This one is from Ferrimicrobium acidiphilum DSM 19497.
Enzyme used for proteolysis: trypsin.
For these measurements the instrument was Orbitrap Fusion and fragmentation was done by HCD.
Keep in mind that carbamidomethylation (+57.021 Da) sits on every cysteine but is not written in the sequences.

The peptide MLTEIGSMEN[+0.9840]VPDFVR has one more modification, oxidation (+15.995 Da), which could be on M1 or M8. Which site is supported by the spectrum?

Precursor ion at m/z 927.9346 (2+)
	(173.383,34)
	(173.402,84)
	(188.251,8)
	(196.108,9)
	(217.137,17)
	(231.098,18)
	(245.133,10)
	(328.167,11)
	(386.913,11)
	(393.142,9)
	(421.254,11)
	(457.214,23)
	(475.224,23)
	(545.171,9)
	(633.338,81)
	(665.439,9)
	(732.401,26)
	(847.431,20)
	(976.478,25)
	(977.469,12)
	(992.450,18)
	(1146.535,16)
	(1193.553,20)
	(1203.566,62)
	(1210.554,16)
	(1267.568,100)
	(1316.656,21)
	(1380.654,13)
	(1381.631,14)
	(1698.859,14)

The site is M8, that is, MLTEIGSM[+15.9949]EN[+0.9840]VPDFVR. The assignment to M8 agrees with b4 at 475.224, y10 at 1210.554 and y11 at 1267.568, while the assignment to M1 does not.

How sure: 0.99
Assigned peaks: 217.137 (a2) | 231.098 (internal-TE) | 245.133 (b2) | 328.167 (b3-H2O) | 421.254 (y3) | 457.214 (b4-H2O) | 475.224 (b4) | 633.338 (y5) | 732.401 (y6) | 847.431 (y7) | 976.478 (y8) | 1203.566 (y11-CH4SO) | 1210.554 (y10) | 1267.568 (y11) | 1316.656 (y12-CH4SO) | 1380.654 (y12)